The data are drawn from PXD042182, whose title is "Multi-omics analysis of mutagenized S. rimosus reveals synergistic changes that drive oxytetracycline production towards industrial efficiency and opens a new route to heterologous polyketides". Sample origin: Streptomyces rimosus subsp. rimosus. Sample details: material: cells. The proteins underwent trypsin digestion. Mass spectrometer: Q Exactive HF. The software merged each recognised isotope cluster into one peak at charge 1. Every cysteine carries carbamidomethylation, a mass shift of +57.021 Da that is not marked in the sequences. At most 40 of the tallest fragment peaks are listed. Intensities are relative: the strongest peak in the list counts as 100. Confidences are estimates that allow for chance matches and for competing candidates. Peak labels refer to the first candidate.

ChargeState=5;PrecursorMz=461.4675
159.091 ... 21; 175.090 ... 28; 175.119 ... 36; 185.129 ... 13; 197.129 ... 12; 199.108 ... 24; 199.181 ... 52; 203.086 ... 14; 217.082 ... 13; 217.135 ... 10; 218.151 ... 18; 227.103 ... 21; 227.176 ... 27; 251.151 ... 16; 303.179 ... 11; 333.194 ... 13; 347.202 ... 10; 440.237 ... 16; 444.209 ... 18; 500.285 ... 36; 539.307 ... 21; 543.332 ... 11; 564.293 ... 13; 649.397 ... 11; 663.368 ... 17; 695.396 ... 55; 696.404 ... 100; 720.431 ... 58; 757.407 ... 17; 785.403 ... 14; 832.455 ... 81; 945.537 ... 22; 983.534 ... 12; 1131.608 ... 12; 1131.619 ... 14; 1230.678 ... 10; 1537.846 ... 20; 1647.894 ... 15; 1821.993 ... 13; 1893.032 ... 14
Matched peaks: y8 832.46 | y7 695.40 | a2 199.18 | y1 175.12 | b2 227.18 | y9 945.54 | y5 539.31 | y15 1537.85 | internal IH 251.15 | y4 440.24 | y16-H2O 1647.89 | y19 1893.03 | y18 1821.99 | internal IA 185.13 | y11 1131.61 | y3 303.18 | y12 1230.68
Peptide candidates:
- LLIAAGVQHAVVADIHGVVHAGR - firm
PTMs: none | Monoisotopic mass: 2302.3022 Da | Precursor mass error: -0.5 ppm | From protein: NAD-dependent malic enzyme (SRIMR7_25460, A0ABY3Z5E4) | Residues: 280-302 | Protein's organism: Streptomyces rimosus | Residues the ladder does not order: I3-A4, G6-Q8, H9-V11, A13-D14, G17-V18, A21-G22